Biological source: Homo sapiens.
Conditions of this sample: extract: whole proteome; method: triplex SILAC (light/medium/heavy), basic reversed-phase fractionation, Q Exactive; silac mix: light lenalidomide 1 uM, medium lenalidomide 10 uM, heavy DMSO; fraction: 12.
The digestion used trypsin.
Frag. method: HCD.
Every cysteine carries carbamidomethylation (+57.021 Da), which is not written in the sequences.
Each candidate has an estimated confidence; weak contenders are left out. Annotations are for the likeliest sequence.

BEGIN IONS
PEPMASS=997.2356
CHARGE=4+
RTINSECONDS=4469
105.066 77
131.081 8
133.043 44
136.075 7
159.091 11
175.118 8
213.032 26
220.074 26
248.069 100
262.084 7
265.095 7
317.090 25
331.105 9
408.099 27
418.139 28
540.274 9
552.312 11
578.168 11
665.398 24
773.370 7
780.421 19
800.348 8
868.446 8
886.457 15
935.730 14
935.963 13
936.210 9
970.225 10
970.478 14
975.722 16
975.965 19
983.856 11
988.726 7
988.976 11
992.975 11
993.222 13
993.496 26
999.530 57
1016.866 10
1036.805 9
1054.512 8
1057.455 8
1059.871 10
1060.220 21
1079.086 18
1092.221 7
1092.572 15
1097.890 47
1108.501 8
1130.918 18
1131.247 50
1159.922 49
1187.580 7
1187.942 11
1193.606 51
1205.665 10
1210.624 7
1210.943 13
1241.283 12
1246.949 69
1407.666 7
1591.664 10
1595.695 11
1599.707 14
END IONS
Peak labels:
248.069  b2
1246.949  y32+++
1193.606  y31+++
1131.247  y29+++ isotope
1159.922  y30+++
1097.890  y28+++
133.043  Imm-C(cam)
408.099  b3
220.074  a2
665.398  y5
780.421  y6
1130.918  y29+++
1079.086  y18++
993.222  prec-NH3++++ isotope
983.856  y25+++
992.975  prec-NH3++++
552.312  y4
578.168  b5-H2O
1016.866  y26+++
1205.665  y10
1059.871  y27+++
175.118  y1
800.348  b14-H2O++
136.075  Imm-Y
262.084  internal CT
Suggested sequence: SCCTSVNEVICHGIPDRRPLQEGDIVNVDITLYR, good
Mods: only the fixed ones | Share of listed intensity explained: 53% | Cleavages seen: 14 of 33 | Protein match: Methionine aminopeptidase 1 (METAP1, P53582) | Protein positions: 192-225 | Protein's organism: Homo sapiens